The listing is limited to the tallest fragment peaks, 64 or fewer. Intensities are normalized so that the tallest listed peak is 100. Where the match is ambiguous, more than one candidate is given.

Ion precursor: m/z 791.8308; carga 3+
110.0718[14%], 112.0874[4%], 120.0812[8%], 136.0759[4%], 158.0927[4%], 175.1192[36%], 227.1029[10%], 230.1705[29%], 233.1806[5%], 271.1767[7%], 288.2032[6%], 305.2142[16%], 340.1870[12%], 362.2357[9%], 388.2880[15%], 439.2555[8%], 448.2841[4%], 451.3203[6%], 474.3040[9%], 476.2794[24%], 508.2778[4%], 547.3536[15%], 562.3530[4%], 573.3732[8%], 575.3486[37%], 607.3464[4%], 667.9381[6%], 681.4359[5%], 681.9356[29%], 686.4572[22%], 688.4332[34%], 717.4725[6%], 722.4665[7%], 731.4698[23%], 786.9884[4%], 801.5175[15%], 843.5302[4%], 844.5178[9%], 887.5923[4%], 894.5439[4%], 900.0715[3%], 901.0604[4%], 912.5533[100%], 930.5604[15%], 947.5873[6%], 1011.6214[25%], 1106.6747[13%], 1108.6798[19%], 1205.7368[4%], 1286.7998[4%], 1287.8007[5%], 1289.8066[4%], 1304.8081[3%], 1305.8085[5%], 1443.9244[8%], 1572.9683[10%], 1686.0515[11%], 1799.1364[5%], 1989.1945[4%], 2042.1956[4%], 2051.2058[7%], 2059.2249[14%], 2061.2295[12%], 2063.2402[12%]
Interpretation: [+304.2071]-GNVLLEK[+304.2071]VPEIVSVLR
Conf.: near certain, 99%
Elemental formula: C96[13C]14H191N23[15N]4O29
Monoisotopic mass: 2372.4652 Da
Error: +2.3 ppm
Explained intensity: 71%
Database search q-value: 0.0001
Protein match: Maestro heat-like repeat-containing protein family member 1 (Mroh1, E0CZ22)
Organism: Mus musculus
Order not fixed by the main ion series: P9-E10, S13-V14
Peak labels: 112.0874 [imm(R-NH3)], 158.0927 [y1-NH3+], 175.1192 [y1+], 227.1029 [int(PE)], 271.1767 [y2-NH3+], 288.2032 [y2+], 305.2142 [cleaved tag], 340.1870 [int(PEI)], 362.2357 [b1+], 439.2555 [int(VPEI)], 448.2841 [a2+], 474.3040 [y4+], 476.2794 [b2+], 547.3536 [a3+], 562.3530 [int(EK[+304.2071])], 573.3732 [y5+], 575.3486 [b3+], 681.9356 [b7++], 686.4572 [y6+], 688.4332 [b4+], 722.4665 [y10++], 731.4698 [b8++], 786.9884 [y11++], 801.5175 [b5+], 843.5302 [y12++], 844.5178 [b10++], 894.5439 [y8-H2O+], 900.0715 [y13++], 901.0604 [b11++], 912.5533 [y8+], 930.5604 [b6+], 1011.6214 [y9+], 1443.9244 [y10+], 1572.9683 [y11+], 1686.0515 [y12+], 1799.1364 [y13+]

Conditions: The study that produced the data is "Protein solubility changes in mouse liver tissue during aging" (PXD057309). Sampled organism(s): Mus musculus. Experimental condition: run type: fraction series; material: liver; fraction: 15. Protease: trypsin. The instrument in this experiment was Orbitrap Exploris 480; ions were fragmented by HCD.